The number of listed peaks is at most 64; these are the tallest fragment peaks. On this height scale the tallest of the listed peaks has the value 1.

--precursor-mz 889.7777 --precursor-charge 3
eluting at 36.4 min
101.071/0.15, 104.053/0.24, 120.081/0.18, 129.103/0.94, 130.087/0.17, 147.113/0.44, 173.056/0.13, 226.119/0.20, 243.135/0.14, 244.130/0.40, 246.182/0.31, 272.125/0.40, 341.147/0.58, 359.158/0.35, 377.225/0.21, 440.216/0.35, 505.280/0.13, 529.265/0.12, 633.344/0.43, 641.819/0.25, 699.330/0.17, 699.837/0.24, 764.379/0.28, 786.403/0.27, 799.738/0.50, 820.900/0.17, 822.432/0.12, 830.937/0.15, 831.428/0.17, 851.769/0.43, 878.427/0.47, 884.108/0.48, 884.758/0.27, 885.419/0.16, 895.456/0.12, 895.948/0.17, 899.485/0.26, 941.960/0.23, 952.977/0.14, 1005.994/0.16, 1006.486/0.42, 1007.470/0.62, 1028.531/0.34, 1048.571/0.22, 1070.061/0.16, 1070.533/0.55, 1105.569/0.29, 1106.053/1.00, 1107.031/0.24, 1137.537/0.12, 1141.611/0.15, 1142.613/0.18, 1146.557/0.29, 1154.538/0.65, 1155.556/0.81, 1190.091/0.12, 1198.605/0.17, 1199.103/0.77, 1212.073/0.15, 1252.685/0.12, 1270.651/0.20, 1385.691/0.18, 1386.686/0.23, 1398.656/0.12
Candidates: {"DGVSVAKEIELEDKFENMGAQMVK": 0.99}
Calculated mass: 2666.2932 Da | Share of listed intensity explained: 61% | From protein: Chaperonin GroEL (groEL, Q72AL6) | Order taken from the database: D1-G2, V5-A6, G19-A20
Assigned peaks: imm Q at 101.071 | imm M at 104.053 | imm F at 120.081 | y1-H2O at 129.103 | y1-NH3 at 130.087 | y1 at 147.113 | b2 at 173.056 | internal EI at 243.135 | a3 at 244.130 | y2 at 246.182 | b3 at 272.125 | b4-H2O at 341.147 | b4 at 359.158 | y3 at 377.225 | b5-H2O at 440.216 | y4 at 505.280 | b6 at 529.265 | y6 at 633.344 | y11²⁺ at 641.819 | y12²⁺ at 699.330 | y12²⁺ isotope at 699.837 | y7 at 764.379 | b8 at 786.403 | b15²⁺ at 830.937 | y8 at 878.427 | prec-NH3³⁺ at 884.108 | b16²⁺ at 895.456 | b9 at 899.485 | y17²⁺ at 1005.994 | y9 at 1007.470 | b10 at 1028.531 | b21-NH3²⁺ at 1137.537 | b11 at 1141.611 | b11 isotope at 1142.613 | y20-NH3²⁺ at 1146.557 | y10 at 1154.538 | y21-NH3²⁺ at 1190.091 | y21²⁺ at 1198.605 | b12 at 1270.651 | b13 at 1385.691 | b13 isotope at 1386.686

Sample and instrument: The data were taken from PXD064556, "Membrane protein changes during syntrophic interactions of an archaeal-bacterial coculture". The study's record names Nitratidesulfovibrio vulgaris str. Hildenborough and Methanococcus maripaludis S2. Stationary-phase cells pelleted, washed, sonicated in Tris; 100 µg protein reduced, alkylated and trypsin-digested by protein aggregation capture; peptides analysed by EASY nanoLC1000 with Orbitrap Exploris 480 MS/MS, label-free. Conditions of this sample: material: whole cells; medium: CCMA medium, anaerobic, 37 °C; time: stationary phase. The digesting enzyme was trypsin. Mass spectrometer Orbitrap Exploris 480, fragmentation HCD.